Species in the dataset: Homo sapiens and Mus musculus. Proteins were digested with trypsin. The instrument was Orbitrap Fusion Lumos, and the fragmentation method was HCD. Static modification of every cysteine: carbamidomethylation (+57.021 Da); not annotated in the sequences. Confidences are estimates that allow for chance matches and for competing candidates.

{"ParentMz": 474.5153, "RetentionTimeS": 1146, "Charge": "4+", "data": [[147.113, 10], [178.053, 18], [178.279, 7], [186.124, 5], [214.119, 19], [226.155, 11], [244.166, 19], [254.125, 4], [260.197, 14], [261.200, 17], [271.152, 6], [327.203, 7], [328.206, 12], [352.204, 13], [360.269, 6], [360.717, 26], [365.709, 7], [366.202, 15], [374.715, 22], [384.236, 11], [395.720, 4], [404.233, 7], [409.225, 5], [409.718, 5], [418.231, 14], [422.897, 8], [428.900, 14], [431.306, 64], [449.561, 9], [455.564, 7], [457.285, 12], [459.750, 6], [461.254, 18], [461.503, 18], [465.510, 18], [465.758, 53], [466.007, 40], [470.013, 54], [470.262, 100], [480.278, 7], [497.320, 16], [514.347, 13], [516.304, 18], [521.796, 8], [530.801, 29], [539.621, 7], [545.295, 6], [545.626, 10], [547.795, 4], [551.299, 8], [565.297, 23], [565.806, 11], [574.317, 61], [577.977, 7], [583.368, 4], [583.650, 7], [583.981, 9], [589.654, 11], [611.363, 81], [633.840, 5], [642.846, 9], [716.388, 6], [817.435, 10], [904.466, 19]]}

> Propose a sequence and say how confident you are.
NRILNHSTSVMRNKPK
Match probability: 99%

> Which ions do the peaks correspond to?
p-NH3⁴⁺ at 470.262, b5 at 611.363, y10²⁺ at 574.317, p-H2O⁴⁺ at 470.013, y9²⁺ at 530.801, b6²⁺ at 374.715, y2 at 244.166, b4 at 497.320, b6-NH3²⁺ at 366.202, b7²⁺ at 418.231, y11³⁺ at 428.900, b3 at 384.236, y10-NH3²⁺ at 565.806, y2-H2O at 226.155, y1 at 147.113, b15³⁺ M+1 at 583.981, y11²⁺ at 642.846, y9-H2O²⁺ at 521.796, b14³⁺ at 551.299, y8²⁺ at 480.278, b6-H2O²⁺ at 365.709, b15³⁺ at 583.650, b8-H2O²⁺ at 459.750, b2 at 271.152, y11-H2O²⁺ at 633.840, b7-NH3²⁺ at 409.718, b7-H2O²⁺ at 409.225, b2-NH3 at 254.125, a5 at 583.368

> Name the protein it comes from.
Leucine-rich repeat and calponin homology domain-containing protein 2 (LRCH2, Q5VUJ6, Homo sapiens), residues 487 to 502.

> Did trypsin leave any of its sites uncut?
2 found, after R2 and R12.

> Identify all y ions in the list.
y1, y2, y8, y9, y10 and y11.

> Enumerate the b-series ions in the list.
b2, b3, b4, b5, b6, b7, b14 and b15.